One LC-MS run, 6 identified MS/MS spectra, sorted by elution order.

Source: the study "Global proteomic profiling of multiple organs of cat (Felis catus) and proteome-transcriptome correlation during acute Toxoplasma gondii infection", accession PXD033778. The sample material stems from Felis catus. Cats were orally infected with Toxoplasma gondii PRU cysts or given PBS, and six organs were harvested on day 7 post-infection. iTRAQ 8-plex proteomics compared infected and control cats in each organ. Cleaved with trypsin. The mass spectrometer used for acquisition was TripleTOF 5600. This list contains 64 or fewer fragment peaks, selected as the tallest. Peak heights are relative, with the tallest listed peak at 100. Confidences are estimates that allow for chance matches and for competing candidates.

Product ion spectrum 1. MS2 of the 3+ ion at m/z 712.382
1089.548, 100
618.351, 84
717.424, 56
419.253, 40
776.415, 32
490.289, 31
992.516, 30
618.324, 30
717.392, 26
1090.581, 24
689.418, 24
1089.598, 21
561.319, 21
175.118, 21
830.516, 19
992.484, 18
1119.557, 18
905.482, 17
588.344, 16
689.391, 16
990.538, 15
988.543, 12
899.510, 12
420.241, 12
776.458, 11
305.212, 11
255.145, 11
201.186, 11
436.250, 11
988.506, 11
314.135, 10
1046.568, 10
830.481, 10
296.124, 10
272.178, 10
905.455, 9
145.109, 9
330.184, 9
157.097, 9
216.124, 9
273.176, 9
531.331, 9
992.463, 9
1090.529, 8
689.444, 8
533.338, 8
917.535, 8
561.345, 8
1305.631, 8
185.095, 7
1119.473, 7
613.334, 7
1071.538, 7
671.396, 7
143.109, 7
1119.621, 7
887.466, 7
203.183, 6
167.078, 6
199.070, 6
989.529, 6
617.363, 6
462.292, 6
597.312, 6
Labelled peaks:
- y1 +R, 175.118
- y5, 531.331
- y6 +G, 588.344
- y7 +T, 689.391
- y8 +S, 776.415
- y9 +E, 905.482
- y10 +S, 992.516
- y11 +P, 1089.548
- y13 +SE, 1305.631
- b1 +[+304.2054]-N, 419.253
- b2 +A, 490.289
- b3 +A, 561.319
- b4 +G, 618.351
- b5 +V, 717.424
- b6 +L, 830.516
- b7 +S, 917.535
- b8 +E, 1046.568
- y7-H2O, 671.396
- y9-H2O, 887.466
- y11-H2O, 1071.538
- b7-H2O, 899.510
- a2, 462.292
- a3, 533.338
- a5, 689.418
- int(GV), 157.097
- int(SEP-H2O), 296.124
- int(SEP), 314.135
- whole tag, 305.212
Rank 1: [+304.2054]-NAAGVLSEPSESTGAITAR
Assignment confidence: 99%
Modifications: an iTRAQ 8-plex tag on the N-terminus | Bonds covered: 15 of 18 | Measured neutral mass: 2134.124 Da

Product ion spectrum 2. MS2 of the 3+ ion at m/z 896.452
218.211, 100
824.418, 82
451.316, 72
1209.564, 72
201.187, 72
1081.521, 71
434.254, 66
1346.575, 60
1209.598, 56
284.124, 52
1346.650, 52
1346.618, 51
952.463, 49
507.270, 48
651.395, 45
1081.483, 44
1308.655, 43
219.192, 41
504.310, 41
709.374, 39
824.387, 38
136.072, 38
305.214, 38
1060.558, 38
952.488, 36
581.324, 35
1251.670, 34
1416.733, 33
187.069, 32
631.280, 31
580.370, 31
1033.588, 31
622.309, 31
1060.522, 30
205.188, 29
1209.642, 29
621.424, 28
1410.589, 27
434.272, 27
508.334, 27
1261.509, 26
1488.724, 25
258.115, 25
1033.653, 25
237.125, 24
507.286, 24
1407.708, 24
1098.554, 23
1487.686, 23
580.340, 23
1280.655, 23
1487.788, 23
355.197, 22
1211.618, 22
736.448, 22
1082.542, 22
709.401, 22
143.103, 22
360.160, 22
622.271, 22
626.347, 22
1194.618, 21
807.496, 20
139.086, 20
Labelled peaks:
- y1 +K[+304.2054], 451.316
- y2 +E, 580.370
- y3 +A, 651.395
- y7, 1033.588
- y9 +SC[+57.0215], 1280.655
- b1 +[+304.2054]-E, 434.254
- b2 +F, 581.324
- b3 +Q, 709.374
- b4 +D, 824.418
- b6 +AG, 952.463
- b7 +E, 1081.521
- b8 +Q, 1209.564
- b9 +V, 1308.655
- b10 +V, 1407.708
- int(PAD), 284.124
- whole tag, 305.214
Rank 1: [+304.2054]-EFQDAGEQVVSC[+57.0215]PADVAEK[+304.2054]
Assignment confidence: 99%
Modifications: an iTRAQ 8-plex tag on the N-terminus, carbamidomethylation on C12 and an iTRAQ 8-plex tag on K19 | Bonds covered: 13 of 18 | Measured neutral mass: 2686.334 Da

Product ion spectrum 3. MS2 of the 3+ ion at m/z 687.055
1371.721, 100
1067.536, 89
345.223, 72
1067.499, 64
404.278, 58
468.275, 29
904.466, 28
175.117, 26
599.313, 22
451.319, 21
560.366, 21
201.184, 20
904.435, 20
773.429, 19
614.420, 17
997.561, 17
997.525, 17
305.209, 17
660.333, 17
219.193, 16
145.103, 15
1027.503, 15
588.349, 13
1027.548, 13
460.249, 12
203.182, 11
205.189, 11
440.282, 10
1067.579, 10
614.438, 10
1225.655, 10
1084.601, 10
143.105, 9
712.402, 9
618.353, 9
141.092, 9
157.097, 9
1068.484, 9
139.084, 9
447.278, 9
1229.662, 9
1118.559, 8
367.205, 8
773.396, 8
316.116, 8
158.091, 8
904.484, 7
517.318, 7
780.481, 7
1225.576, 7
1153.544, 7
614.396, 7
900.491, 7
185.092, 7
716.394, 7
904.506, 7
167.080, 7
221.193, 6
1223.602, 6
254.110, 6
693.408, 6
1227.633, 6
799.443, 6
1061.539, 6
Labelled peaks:
- y1 +R, 175.117
- y5, 517.318
- y6 +A, 588.349
- y7 +Q, 716.394
- y10 +PTM[+15.9949], 1061.539
- b1 +[+304.2054]-V, 404.278
- b3 +PL, 614.420
- y1-NH3, 158.091
- y8-CH4SO, 799.443
- y9-CH4SO, 900.491
- b5-H2O, 780.481
Rank 1: [+304.2054]-VPLPSLSPTM[+15.9949]QAGTIAR
Assignment confidence: 90%
Modifications: an iTRAQ 8-plex tag on the N-terminus and oxidation on M10 | Bonds covered: 7 of 16 | Measured neutral mass: 2058.143 Da
Probable second peptide in the scan: [+304.2054]-YMIAEDLGR (2+), giving y3 345.223, y4 460.249, b2 599.313, y6 660.333, b3 712.402, b6 1027.503

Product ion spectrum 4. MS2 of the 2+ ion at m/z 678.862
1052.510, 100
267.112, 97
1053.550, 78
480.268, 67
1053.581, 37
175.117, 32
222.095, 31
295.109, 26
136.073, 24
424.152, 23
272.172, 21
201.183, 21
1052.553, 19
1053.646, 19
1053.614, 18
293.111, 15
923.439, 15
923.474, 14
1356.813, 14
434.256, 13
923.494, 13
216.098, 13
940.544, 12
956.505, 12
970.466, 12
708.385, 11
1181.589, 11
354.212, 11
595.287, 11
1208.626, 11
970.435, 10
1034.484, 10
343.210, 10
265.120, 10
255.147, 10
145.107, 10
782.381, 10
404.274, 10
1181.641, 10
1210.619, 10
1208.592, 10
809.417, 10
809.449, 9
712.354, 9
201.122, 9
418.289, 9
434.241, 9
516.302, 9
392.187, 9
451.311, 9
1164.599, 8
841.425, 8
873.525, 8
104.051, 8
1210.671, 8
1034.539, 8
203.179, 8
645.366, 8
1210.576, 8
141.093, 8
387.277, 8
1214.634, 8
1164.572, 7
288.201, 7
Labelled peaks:
- y1 +R, 175.117
- y2 +I, 288.201
- y3 +V, 387.277
- y5 +EE, 645.366
- y7 +FM, 923.474
- b1 +[+304.2054]-E, 434.256
- b3 +FM, 712.354
- b5 +EE, 970.435
- b7-H2O, 1164.599
- immonium M, 104.051
Rank 1: [+304.2054]-EFMEEVIR
Assignment confidence: 90%
Modifications: an iTRAQ 8-plex tag on the N-terminus | Bonds covered: 5 of 7 | Measured neutral mass: 1355.709 Da

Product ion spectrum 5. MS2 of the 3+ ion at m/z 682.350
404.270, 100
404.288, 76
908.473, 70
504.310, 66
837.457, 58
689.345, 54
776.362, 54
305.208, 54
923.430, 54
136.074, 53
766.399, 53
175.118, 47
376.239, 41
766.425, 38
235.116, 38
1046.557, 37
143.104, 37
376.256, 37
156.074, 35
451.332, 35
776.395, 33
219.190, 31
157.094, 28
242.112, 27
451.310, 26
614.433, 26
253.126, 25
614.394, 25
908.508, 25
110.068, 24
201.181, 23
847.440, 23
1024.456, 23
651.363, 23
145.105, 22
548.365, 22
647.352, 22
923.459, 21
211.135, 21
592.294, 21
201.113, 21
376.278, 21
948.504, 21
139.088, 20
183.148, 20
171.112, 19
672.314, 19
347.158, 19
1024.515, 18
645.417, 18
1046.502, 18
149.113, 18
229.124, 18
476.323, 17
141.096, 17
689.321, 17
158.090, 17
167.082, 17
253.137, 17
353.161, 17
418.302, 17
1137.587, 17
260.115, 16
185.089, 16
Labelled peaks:
- y1 +R, 175.118
- y4^2+ +QMA, 253.126
- y5 +S, 592.294
- y6 +P, 689.345
- y7 +S, 776.362
- y8 +F, 923.430
- y10 +LT, 1137.587
- b1 +[+304.2054]-A, 376.256
- b2 +Q, 504.310
- b4 +FD, 766.399
- b5 +A, 837.457
- b6 +A, 908.473
- y1-NH3, 158.090
- y6-NH3, 672.314
- y13-NH3^2+, 689.321
Rank 1: [+304.2054]-AQFDAALTFSPSQMAR
Assignment confidence: 99%
Modifications: an iTRAQ 8-plex tag on the N-terminus | Bonds covered: 11 of 15 | Measured neutral mass: 2044.028 Da

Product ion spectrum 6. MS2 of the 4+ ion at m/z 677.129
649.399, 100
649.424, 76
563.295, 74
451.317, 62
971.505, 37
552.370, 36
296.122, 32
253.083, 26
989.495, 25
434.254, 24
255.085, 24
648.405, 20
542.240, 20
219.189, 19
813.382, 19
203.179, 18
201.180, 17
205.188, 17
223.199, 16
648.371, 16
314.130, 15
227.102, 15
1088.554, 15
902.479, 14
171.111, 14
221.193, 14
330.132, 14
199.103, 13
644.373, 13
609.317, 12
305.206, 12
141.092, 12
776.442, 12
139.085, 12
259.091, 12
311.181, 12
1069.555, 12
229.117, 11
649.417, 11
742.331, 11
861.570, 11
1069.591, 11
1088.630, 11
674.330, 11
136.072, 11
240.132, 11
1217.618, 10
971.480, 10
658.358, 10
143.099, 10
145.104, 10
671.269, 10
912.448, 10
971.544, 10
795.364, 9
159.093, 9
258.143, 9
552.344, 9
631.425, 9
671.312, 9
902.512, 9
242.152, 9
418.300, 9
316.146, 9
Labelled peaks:
- y1 +K[+304.2054], 451.317
- y2 +T, 552.370
- y3 +P, 649.417
- y5 +VL, 861.570
- y15^2+, 902.512
- b1 +[+304.2054]-E, 434.254
- b2 +E, 563.295
- b5 +IPE, 902.479
- b8 +SVE, 1217.618
- b6-H2O, 971.505
- int(VAS-H2O), 240.132
- int(AAV), 242.152
- int(VAS), 258.143
Rank 1: [+304.2054]-EEIPESVEEAAVASVVLPTK[+304.2054]
Assignment confidence: 90%
Modifications: an iTRAQ 8-plex tag on the N-terminus and an iTRAQ 8-plex tag on K20 | Bonds covered: 8 of 19 | Measured neutral mass: 2704.487 Da